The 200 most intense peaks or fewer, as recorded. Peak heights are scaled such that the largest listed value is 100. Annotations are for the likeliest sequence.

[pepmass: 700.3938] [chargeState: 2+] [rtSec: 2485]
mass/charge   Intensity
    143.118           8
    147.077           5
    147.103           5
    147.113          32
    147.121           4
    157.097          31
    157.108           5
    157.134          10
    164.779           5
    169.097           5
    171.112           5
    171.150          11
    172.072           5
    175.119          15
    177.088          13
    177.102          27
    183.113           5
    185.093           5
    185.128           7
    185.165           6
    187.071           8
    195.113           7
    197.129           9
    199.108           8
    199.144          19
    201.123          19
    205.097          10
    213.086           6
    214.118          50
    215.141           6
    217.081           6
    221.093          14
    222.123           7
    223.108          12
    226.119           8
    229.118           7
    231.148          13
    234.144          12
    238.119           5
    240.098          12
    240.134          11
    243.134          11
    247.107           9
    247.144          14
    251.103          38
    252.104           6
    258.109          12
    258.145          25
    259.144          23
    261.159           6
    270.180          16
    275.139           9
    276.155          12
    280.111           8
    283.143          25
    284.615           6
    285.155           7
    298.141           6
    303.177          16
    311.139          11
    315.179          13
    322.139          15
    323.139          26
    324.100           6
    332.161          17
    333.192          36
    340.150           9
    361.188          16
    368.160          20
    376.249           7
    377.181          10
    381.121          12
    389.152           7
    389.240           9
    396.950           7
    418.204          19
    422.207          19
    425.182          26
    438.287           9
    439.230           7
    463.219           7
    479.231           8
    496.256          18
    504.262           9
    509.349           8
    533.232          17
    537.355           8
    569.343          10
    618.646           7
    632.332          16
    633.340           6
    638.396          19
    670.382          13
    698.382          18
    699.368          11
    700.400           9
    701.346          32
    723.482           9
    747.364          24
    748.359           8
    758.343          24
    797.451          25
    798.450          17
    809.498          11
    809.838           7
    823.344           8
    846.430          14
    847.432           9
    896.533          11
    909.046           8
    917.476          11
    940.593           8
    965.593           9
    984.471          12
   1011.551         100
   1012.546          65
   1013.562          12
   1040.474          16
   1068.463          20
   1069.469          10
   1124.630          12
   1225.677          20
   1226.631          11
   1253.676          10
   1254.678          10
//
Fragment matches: 147.113 [y_1], 157.134 [a_2], 185.128 [b_2], 258.145 [y_2-H2O], 276.155 [y_2], 389.240 [y_3], 504.262 [y_4], 569.343 [b_5], 698.382 [b_6], 797.451 [b_7], 798.450 [b_7 isotope], 1011.551 [b_9], 1012.546 [b_9 isotope], 1124.630 [b_10], 1225.677 [a_11], 1253.676 [b_11], 1254.678 [b_11 isotope]
Matches:
1) LALRDEVVDLEK (almost certain, 99%)
Molecular formula: C61H106N16O21
Error: +0.9 ppm
Share of listed intensity explained: 23%
Bond coverage: 8 of 11
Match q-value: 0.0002
Peptide ends: one end was not made by the enzyme
Residues the ladder does not order: L1-A2, L3-D5

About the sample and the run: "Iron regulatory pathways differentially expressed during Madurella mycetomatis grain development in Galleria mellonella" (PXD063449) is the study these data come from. Sample origin: Madurella mycetomatis. Peptides were generated by digestion with trypsin. The mass spectrometer used was Q Exactive, with HCD as the fragmentation method.